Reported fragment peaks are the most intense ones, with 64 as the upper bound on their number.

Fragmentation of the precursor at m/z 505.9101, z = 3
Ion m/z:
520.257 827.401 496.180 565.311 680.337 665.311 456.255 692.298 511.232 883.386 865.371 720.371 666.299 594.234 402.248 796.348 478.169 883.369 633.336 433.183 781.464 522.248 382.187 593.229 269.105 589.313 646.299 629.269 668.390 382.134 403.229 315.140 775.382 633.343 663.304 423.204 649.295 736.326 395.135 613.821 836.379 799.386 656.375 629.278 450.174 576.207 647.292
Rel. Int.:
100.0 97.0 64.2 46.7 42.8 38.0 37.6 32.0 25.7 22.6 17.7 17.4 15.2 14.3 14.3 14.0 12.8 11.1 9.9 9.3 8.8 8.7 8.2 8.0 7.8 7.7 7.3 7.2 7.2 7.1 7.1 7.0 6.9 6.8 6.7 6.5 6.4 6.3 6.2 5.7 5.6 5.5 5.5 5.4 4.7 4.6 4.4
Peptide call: MHLEPGMSLPM[Oxidation]TR [secure]
Modifications: oxidation on M11 | Molecular formula: C63H106N18O19S3 | Error: +2.7 ppm | Matched intensity: 39%
Annotated peaks:
y3+	423.204
y4+	520.257
y5+	633.336
y6+	720.371
b2+	269.105
b3+	382.187
b4+	511.232
b6+	665.311
b7+	796.348
b8+	883.386
y4-CH4SO+	456.255
y6-CH4SO+	656.375
b6-H2O+	647.292
b8-H2O+	865.371
b8-H2O++	433.183
Probably mixed in: EHDNPVFDYVQR (3+), giving b3+ 382.134, y3+ 402.248, b4+ 496.180, y4+ 565.311, b5+ 593.229, y5+ 680.337, b6+ 692.298, y6+ 827.401

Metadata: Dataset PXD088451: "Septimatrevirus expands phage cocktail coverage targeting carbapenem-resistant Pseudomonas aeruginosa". Proteolytic enzyme: trypsin. MS used: timsTOF HT.